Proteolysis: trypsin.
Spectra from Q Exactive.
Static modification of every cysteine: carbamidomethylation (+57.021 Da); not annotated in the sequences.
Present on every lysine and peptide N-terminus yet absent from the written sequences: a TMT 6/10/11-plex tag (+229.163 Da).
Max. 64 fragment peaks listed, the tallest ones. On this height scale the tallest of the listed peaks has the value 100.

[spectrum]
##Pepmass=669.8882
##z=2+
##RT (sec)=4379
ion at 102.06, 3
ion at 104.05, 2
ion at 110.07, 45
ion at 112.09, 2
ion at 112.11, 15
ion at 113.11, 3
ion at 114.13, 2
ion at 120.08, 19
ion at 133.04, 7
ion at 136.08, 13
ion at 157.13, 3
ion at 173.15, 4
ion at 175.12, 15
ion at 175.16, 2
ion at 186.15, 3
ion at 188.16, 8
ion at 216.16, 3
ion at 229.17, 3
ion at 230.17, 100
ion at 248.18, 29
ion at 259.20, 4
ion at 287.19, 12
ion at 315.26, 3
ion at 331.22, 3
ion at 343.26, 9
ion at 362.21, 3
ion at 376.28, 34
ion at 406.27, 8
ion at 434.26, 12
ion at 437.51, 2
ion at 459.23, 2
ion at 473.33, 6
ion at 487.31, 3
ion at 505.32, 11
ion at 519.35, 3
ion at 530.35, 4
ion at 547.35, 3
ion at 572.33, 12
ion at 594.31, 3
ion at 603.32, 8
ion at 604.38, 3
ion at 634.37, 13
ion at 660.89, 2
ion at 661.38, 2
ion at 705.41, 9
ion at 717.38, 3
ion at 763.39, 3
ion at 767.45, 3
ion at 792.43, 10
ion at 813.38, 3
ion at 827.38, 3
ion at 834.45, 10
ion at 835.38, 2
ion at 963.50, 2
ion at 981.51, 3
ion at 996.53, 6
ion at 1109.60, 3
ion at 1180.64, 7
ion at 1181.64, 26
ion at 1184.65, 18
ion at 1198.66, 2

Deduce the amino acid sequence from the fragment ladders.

The neutral mass is 1337.762 Da for the 2+ precursor at m/z 669.8882.

y series, C-terminal residue first, counted from water plus a proton (19.018):
y1 376.28: +357.26 = K(+229.16)
y2 505.32: +129.04 = E
y? 792.43: +287.11 = a gap that may be T + W (this step gives no order)
Mass difference, last y ion to MH+: 546.34 = a gap (residues unknown)

Reading from the N-terminal end, the b series starts at a proton (1.007):
b1 287.19: +286.18 = G with the terminal +229.16
b2 434.26: +147.07 = F
b3 547.35: +113.09 = L/I
b4 634.37: +87.02 = S
b5 705.41: +71.04 = A
b6 834.45: +129.04 = E
b7 963.50: +129.05 = E
Gap between the last b ion and the whole peptide (MH+, less water): 357.26 = K(+229.16)

The peptide in the match is GFLSAEEK, at 1337.760 Da by calculation. The steps do not tell L from I, so the letters chosen there are not shown by the ladders.

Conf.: 0.99
Labelled peaks: 102.06 -> imm. E | 120.08 -> imm. F | 230.17 -> whole tag | 259.20 -> a1 | 287.19 -> b1 | 376.28 -> y1 | 406.27 -> a2 | 434.26 -> b2 | 487.31 -> y2-H2O | 505.32 -> y2 | 519.35 -> a3 | 547.35 -> b3 | 634.37 -> b4 | 660.89 -> p-H2O²⁺ | 661.38 -> p-NH3²⁺ | 705.41 -> b5 | 792.43 -> y5 | 834.45 -> b6 | 963.50 -> b7